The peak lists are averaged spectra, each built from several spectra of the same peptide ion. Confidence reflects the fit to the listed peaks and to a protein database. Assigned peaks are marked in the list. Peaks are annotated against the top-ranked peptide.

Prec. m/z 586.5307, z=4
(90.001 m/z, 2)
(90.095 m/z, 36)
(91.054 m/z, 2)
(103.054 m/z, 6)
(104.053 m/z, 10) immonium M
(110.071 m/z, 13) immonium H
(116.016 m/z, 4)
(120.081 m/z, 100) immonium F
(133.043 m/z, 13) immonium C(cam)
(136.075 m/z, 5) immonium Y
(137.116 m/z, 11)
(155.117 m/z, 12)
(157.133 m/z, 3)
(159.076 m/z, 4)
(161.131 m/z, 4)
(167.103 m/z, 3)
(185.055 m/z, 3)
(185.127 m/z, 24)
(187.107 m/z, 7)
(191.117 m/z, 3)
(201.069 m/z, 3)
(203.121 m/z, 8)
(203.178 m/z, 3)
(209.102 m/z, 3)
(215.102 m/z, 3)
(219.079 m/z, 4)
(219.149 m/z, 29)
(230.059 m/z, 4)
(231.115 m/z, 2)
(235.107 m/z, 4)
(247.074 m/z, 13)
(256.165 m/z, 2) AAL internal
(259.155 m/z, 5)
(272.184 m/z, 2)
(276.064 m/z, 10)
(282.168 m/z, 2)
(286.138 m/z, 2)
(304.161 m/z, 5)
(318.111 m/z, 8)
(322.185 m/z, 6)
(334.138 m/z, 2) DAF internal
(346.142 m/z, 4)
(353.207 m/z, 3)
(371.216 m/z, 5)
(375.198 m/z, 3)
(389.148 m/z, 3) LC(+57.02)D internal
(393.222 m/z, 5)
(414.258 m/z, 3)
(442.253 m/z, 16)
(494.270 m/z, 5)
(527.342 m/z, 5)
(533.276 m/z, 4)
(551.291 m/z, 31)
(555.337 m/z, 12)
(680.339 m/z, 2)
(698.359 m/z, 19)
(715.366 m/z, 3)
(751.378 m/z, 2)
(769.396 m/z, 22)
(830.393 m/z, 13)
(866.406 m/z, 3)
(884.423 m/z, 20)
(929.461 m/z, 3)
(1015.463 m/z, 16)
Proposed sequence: K(+57.02)YAALC(+57.02)DVFVM(+57.02)DAFGTAHR(+57.02)
Assignment confidence: outside chance, 20%
Next best: KYAALC(+57.02)DVFVM(+57.02)DAFGTAH(+57.02)R(+57.02) (outside chance, 15%); K(+57.02)YAALC(+57.02)DVFVMDAFGTAH(+57.02)R(+57.02) (outside chance, 5%)

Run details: This one is from Escherichia coli. Fragmentation method: HCD.